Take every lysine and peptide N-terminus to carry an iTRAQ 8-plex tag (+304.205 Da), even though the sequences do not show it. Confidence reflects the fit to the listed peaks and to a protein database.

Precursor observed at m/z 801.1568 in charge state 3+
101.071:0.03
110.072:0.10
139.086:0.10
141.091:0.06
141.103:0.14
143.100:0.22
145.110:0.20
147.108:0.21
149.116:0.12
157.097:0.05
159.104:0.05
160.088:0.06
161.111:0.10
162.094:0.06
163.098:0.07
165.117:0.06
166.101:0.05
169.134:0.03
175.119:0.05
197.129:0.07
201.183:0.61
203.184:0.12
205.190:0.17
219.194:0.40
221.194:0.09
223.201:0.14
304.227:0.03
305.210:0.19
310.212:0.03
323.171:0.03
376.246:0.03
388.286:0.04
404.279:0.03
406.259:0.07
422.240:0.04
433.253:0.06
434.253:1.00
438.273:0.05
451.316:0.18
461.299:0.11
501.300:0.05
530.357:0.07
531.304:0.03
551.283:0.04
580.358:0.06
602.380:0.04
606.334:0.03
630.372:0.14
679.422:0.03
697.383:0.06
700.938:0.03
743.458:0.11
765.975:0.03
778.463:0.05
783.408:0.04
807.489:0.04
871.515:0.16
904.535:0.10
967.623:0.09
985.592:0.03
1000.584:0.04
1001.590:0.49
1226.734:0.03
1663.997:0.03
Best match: EPVIQPKPPGAVEK
Posterior probability: 99%
Mods: only the fixed ones; Formula: C89[13C]21H185N26[15N]3O29; Monoisotopic mass: 2400.4509 Da; Matched intensity: 43%; From protein: NADH dehydrogenase [ubiquinone] 1 beta subcomplex subunit 6 (A0A3Q1GNE7); Residues: 32-45; Taxon: Acanthochromis polyacanthus; Precursor neutral mass: 2400.449 Da
Matched peaks:
ion	m/z
b1	434.253
y7	1001.590
tag ion	305.210
y1	451.316
b5	871.515
b3	630.372
b4	743.458
y6	904.535
internal PVIQPK	967.623
a1	406.259
y2	580.358
y7^2	501.300
internal PPGAV	422.240
y5	807.489
internal PPGAVE	551.283
a3	602.380
y3	679.422
b7^2	700.938
internal PVI	310.212
internal PPGA	323.171
b2	531.304
y9^2	765.975
Q immonium	101.071

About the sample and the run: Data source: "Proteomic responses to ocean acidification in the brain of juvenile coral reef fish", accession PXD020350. Taxon: Acanthochromis polyacanthus. Experimental condition: material: whole brain; time: juvenile, 5 weeks old; extract: protein, tryptic peptides, SCX fractionated; mixed channels: control and elevated CO2 (short-term, long-term, inter-generational) for sensitive and tolerant parental phenotypes. Peptides were produced with trypsin as the protease. The instrument used was Q Exactive HF.